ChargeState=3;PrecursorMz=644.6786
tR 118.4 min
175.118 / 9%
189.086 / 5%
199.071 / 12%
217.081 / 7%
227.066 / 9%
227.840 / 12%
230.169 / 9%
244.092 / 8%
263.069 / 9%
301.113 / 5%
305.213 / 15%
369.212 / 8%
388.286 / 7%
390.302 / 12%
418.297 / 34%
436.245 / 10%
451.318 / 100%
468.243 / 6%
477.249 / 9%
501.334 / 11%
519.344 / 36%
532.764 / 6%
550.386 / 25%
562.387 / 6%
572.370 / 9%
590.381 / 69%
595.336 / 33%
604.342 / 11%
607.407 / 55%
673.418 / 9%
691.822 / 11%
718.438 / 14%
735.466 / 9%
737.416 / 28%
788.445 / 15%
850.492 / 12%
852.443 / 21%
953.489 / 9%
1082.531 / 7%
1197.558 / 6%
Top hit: [+304.2071]-ITAM[+15.9949]DTEDQGVK[+304.2071] - very high, 99%
PTMs: a TMTpro tag on the N-terminus, oxidation on M4 and a TMTpro tag on K12 | Monoisotopic mass: 1931.0167 Da | Mass error: -1.4 ppm | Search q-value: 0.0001 | Source protein: Ran-binding protein 3 (RANBP3, Q9H6Z4) | Protein positions: 475-486 | Precursor neutral mass: 1931.014 Da | Residues whose order the peaks leave open: none
Assigned peaks: 189.086 internal-DT-CO; 199.071 internal-DT-H2O; 217.081 internal-DT; 244.092 internal-DQ; 263.069 internal-M[+15.9949]D; 301.113 internal-DQG; 305.213 whole tag; 390.302 a(1); 418.297 b(1); 451.318 y(1); 501.334 b(2)-H2O; 519.344 b(2); 550.386 y(2); 562.387 a(3); 572.370 b(3)-H2O; 590.381 b(3); 607.407 y(3); 673.418 b(4)-CH4SO; 718.438 y(4)-NH3; 735.466 y(4); 737.416 b(4); 788.445 b(5)-CH4SO; 850.492 y(5); 852.443 b(5); 953.489 b(6); 1082.531 b(7); 1197.558 b(8)

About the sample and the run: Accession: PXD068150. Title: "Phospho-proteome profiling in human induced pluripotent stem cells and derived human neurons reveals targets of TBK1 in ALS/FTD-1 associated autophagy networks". The specimen is from Homo sapiens. Enzyme: trypsin. The fragmentation method was HCD.